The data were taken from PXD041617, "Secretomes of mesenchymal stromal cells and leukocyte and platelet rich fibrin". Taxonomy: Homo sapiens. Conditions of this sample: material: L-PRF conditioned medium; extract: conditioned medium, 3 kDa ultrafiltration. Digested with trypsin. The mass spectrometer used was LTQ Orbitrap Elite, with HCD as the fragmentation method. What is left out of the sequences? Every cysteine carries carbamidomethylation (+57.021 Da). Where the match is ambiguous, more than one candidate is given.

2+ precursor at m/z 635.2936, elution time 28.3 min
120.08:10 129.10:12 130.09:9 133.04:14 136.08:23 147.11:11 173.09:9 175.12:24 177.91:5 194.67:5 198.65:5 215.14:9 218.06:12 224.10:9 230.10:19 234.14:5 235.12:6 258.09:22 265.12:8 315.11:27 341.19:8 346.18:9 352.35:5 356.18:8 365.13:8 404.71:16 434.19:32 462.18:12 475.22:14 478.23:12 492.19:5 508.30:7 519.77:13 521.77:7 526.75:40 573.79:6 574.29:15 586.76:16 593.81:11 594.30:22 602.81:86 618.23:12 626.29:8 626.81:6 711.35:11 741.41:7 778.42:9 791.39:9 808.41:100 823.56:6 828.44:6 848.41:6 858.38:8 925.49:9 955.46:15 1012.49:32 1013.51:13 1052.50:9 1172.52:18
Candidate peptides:
- PCGFPHVENGR, probability 0.99
Elemental formula: C54H80N18O16S | Precursor mass error: +0.5 ppm | Matched intensity: 53% | Backbone bonds with an ion: 9 of 10 | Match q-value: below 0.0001 | Observed mass: 1268.573 Da
Ions assigned:
m/z 175.12: y1
m/z 346.18: y3
m/z 475.22: y4
m/z 574.29: y5
m/z 711.35: y6
m/z 356.18: y6++
m/z 808.41: y7
m/z 404.71: y7++
m/z 955.46: y8
m/z 478.23: y8++
m/z 1012.49: y9
m/z 1172.52: y10
m/z 586.76: y10++
m/z 258.09: b2
m/z 315.11: b3
m/z 462.18: b4
m/z 791.39: y7-NH3
m/z 230.10: a2
m/z 434.19: a4
m/z 626.29: parent-H2O++
m/z 218.06: int CG
m/z 235.12: int PH
m/z 365.13: int CGF
m/z 120.08: immonium F
m/z 133.04: immonium C(cam)